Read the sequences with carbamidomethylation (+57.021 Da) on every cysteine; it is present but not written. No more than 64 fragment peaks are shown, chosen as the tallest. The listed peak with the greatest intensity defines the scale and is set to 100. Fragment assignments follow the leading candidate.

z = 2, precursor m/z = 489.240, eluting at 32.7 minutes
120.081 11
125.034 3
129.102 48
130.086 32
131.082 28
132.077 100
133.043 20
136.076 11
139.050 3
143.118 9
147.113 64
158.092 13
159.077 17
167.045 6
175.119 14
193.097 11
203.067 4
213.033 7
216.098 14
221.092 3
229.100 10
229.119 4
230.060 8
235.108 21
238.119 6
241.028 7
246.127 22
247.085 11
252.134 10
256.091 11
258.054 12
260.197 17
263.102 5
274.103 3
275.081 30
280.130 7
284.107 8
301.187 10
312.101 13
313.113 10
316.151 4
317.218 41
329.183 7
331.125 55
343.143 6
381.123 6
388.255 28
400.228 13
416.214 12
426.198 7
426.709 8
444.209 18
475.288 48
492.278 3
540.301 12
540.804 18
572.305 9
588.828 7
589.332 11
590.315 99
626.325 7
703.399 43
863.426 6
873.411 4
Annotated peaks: y6 at 590.32, y1 at 147.11, internal-DSAG at 331.13, y5 at 475.29, y1-H2O at 129.10, y7 at 703.40, y3 at 317.22, y1-NH3 at 130.09, b2 at 275.08, y4 at 388.26, imm(C(cam)) at 133.04, y2 at 260.20, internal-SAG at 216.10, b2-NH3 at 258.05, internal-DSA-H2O at 256.09, a2 at 247.09, y6-H2O at 572.31, internal-SAGI at 329.18, y8 at 863.43, internal-LDS at 316.15, internal-DSA at 274.10
Best match: NCLDSAGIK 0.99
Modified residues: only the fixed ones | Molecular formula: C39H68N12O15S | Intensity explained: 54% | Bond coverage: 8 of 8 | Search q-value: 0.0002 | Species: Treponema denticola

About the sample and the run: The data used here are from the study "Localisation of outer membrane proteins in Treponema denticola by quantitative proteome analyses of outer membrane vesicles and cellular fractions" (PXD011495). Taxonomy: Treponema denticola ATCC 35405. Experimental condition: strain: ATCC 35405. enzyme=trypsin. The instrument was Q Exactive.